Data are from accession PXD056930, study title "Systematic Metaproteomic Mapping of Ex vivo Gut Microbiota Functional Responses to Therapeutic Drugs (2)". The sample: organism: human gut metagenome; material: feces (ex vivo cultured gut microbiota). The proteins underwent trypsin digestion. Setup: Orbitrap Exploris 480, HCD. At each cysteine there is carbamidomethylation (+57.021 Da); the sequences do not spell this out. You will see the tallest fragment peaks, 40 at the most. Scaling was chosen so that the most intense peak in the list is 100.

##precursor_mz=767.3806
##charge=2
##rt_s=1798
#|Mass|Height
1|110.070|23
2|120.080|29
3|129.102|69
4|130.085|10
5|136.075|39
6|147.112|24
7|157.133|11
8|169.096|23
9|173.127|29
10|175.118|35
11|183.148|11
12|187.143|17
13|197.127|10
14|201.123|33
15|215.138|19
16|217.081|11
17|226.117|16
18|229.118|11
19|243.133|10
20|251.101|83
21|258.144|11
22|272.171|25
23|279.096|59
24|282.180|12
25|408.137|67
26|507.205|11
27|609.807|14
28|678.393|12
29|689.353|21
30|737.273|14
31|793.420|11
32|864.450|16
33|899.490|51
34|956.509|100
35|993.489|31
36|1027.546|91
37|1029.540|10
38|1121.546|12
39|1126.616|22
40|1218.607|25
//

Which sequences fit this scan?
DYEVAGPITVENAR
Certainty: confident, 99%
Alternative assignments: n/a

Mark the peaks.
136.075 is imm. Y | 173.127 is int TV-28 | 175.118 is y1 | 187.143 is int IT-28 | 197.127 is int IT-18 | 201.123 is int TV | 215.138 is int IT | 226.117 is int AGP | 229.118 is int EV | 251.101 is a2 | 279.096 is b2 | 408.137 is b3 | 507.205 is b4 | 689.353 is y6 | 899.490 is y8 | 956.509 is y9 | 1027.546 is y10 | 1126.616 is y11

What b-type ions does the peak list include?
b2, b3 and b4.

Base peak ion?
At m/z 956.509 the ion is y9, which denotes the last 9 residues (GPITVENAR), charge 1+.